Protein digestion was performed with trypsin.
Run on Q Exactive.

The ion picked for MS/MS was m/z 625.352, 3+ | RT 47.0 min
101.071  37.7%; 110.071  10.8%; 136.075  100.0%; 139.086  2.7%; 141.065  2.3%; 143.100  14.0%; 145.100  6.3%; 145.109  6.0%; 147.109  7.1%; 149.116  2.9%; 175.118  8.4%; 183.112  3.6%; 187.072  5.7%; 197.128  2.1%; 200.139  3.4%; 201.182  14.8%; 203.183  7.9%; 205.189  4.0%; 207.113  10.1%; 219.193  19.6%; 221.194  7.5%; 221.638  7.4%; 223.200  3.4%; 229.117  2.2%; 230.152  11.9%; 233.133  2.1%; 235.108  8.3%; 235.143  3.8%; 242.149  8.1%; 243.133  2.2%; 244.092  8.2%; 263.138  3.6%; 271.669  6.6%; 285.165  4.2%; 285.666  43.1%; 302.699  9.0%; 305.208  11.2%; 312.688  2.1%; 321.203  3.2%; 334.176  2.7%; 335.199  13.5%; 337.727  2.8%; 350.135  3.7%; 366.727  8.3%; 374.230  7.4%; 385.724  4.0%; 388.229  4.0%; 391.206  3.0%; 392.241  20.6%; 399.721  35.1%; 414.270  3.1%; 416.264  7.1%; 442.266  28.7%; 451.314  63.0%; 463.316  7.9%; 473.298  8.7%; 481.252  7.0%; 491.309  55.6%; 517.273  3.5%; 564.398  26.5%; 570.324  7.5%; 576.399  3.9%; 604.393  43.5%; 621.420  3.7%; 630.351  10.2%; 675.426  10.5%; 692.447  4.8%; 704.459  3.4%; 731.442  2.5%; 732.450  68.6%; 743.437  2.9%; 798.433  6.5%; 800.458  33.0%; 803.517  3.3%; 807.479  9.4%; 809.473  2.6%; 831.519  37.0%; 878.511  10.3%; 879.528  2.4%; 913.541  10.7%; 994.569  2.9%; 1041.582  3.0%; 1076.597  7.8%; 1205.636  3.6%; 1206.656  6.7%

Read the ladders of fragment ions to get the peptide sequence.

Since the precursor at m/z 625.352 has charge 3+, its neutral mass is 1873.034 Da.

y series read C-terminus first; origin at water plus a proton (19.018):
y1 175.118: +156.100 = R
y3 388.229: +213.111 = a mass that would fit G + R, or N + V
y4 517.273: +129.044 = E
y5 630.351: +113.078 = L/I
y6 743.437: +113.086 = L/I
y7 800.458: +57.021 = G
y8 913.541: +113.083 = L/I
y9 1076.597: +163.056 = Y
y10 1205.636: +129.039 = E
From the final y ion to the full peptide (MH+): 668.41 = a gap that this step does not resolve

b series from the N-terminal end, starting value H+ (1.007):
b1 442.266: +441.259 = H with the terminal +304.21
b2 570.324: +128.058 = Q
b4 798.433: +228.109 = a mass that would fit D + L/I, or E + V, or M + P

The complement of y 1205.636 lies 99.09 from b 570.324: V

From these steps alone: [iTRAQ8plex]-HQVEYLGLLE<213.111>R. L is written for L/I.

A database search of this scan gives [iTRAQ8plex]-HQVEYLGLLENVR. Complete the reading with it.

NV accounts for the 213.111 gap (calc. 213.111).
The whole peptide comes to 1873.036 Da, against 1873.034 measured.

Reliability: 99%
Marked peaks: 136.075 Y immonium | 285.666 b2++ | 101.071 Q immonium | 399.721 b4++ | 800.458 y7 | 442.266 b1 | 335.199 b3++ | 305.208 tag ion | 110.071 H immonium | 913.541 y8 | 630.351 y5 | 175.118 y1 | 1076.597 y9 | 570.324 b2 | 221.638 b1++ | 481.252 b5++ | 798.433 b4 | 388.229 y3 | 1205.636 y10 | 517.273 y4 | 414.270 a1 | 391.206 b4-NH3++ | 743.437 y6 | 334.176 internal YLG